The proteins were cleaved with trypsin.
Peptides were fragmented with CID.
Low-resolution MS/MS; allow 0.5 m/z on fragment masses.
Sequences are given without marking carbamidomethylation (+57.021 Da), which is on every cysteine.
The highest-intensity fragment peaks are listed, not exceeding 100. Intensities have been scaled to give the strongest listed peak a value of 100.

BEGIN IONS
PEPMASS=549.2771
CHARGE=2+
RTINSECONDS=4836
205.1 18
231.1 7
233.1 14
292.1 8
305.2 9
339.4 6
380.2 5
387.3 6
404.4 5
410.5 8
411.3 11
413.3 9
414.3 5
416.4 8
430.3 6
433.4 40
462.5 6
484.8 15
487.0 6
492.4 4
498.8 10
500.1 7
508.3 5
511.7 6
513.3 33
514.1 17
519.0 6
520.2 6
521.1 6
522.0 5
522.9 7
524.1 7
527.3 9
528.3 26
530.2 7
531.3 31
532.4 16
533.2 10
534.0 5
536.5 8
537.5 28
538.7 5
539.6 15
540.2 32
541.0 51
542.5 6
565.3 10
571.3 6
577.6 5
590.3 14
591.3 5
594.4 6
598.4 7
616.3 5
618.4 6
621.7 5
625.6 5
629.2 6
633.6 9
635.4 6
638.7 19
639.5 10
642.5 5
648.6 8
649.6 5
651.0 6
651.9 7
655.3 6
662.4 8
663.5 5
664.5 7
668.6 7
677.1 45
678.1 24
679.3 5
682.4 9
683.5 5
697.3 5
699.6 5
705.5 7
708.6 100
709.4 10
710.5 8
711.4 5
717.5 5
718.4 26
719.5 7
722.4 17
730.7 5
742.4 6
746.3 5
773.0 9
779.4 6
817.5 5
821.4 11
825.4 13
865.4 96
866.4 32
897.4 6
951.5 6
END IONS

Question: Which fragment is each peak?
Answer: {"a(2)": 205.1, "b(2)": 233.1, "b(3)": 380.2, "y(4)-NH3": 413.3, "y(4)": 430.3, "y(7)++": 433.4, "y(8)++": 498.8, "b(4)": 508.3, "precursor-H2O++": 540.2, "y(5)": 590.3, "y(5) iso1": 591.3, "y(6)": 718.4, "y(6) iso1": 719.5, "b(7)-NH3": 821.4, "y(7)": 865.4, "y(7) iso1": 866.4, "b(8)": 951.5}

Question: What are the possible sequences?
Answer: TMFQCGLLK, 98%

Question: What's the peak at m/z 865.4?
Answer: At m/z 865.4 the ion is y(7), which denotes the last 7 residues (FQCGLLK), charge 1+.

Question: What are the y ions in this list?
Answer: y4, y5, y6, y7 and y8.